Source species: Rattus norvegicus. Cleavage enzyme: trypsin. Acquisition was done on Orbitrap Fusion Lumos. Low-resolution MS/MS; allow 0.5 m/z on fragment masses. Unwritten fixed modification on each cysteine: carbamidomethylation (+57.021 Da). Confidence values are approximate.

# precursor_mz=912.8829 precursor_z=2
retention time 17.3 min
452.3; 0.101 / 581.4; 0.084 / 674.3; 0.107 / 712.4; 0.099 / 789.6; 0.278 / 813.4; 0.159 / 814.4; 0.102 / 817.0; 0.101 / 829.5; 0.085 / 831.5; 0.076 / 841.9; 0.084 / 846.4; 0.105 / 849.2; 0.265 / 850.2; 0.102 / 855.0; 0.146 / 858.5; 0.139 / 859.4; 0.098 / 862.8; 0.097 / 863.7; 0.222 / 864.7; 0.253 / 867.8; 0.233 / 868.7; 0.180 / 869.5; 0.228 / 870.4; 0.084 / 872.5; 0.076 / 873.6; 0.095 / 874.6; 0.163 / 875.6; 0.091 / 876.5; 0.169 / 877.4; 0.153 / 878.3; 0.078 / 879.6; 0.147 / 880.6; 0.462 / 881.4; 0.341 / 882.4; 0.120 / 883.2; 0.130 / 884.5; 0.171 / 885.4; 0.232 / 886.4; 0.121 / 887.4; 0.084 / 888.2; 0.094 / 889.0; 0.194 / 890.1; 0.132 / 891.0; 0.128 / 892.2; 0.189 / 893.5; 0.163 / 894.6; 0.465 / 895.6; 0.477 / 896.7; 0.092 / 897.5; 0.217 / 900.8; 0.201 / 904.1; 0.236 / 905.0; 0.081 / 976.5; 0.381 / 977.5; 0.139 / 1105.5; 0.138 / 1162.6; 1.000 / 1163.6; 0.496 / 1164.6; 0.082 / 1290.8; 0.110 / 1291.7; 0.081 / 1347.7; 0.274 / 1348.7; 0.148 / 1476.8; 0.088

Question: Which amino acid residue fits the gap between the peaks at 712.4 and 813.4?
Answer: Gap 101.0: threonine (T), residue mass 101.0.

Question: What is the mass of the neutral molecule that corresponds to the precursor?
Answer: (m/z − 1.00728) × 2 = 1823.751 Da.

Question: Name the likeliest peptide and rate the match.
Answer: SCTEGKGEYTMEYNR (prob. 99%)

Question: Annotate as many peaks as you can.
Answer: y3 452.3; y4 581.4; y11^2 674.3; y5 712.4; y13^2 789.6; y6 813.4; y6 isotope 814.4; b8-18 831.5; y14^2 869.5; prec-18^2 904.1; y7 976.5; y7 isotope 977.5; y8 1105.5; y9 1162.6; y9 isotope 1163.6; y10 1290.8; y10 isotope 1291.7; y11 1347.7; y11 isotope 1348.7; y12 1476.8

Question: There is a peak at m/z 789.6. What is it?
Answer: Ion: y13^2. m/z: 789.6. Corresponds to the last 13 residues (TEGKGEYTMEYNR), charge 2+.

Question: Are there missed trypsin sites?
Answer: 1 found, after K6.